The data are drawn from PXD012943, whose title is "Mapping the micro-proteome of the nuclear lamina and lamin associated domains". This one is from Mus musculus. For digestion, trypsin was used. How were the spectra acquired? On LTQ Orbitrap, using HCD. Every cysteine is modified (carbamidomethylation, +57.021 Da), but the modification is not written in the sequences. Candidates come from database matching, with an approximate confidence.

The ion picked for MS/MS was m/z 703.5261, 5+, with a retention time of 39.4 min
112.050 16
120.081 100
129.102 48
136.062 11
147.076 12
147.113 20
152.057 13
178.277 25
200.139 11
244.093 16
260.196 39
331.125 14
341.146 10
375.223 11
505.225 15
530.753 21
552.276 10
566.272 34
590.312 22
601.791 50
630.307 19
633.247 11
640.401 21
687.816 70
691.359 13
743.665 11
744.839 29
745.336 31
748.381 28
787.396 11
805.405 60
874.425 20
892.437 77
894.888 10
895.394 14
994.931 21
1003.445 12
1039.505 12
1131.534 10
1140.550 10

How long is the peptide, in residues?
A total of 34 residues.

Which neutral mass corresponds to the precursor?
Evaluating 5 × (m/z − 1.00728) gives 3512.594 Da.

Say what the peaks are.
120.081 is Imm-F, 129.102 is y1-H2O, 147.076 is a2, 147.113 is y1, 200.139 is internal-AK, 244.093 is b3-H2O, 260.196 is y2, 331.125 is internal-SQD, 375.223 is y3, 505.225 is b5, 530.753 is b10²⁺, 566.272 is b11²⁺, 590.312 is y5, 601.791 is b12²⁺, 630.307 is b13²⁺, 687.816 is b14²⁺, 691.359 is y6, 744.839 is b15²⁺, 745.336 is b15²⁺ iso1, 748.381 is y7, 787.396 is y8-H2O, 805.405 is y8, 874.425 is y9-H2O, 892.437 is y9, 894.888 is b18²⁺, 895.394 is b18²⁺ iso1, 994.931 is b20²⁺, 1039.505 is y10, 1131.534 is b11, 1140.550 is y11

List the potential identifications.
SSSKDSRPSQAAGDNQGDEAKEQTFSGGTSQDIK (0.99)

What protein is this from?
Thyroid hormone receptor-associated protein 3 (Thrap3, Q569Z6), residues 182 to 215.

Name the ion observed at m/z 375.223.
The m/z 375.223 peak is y3, meaning the last 3 residues (DIK), charge 1+.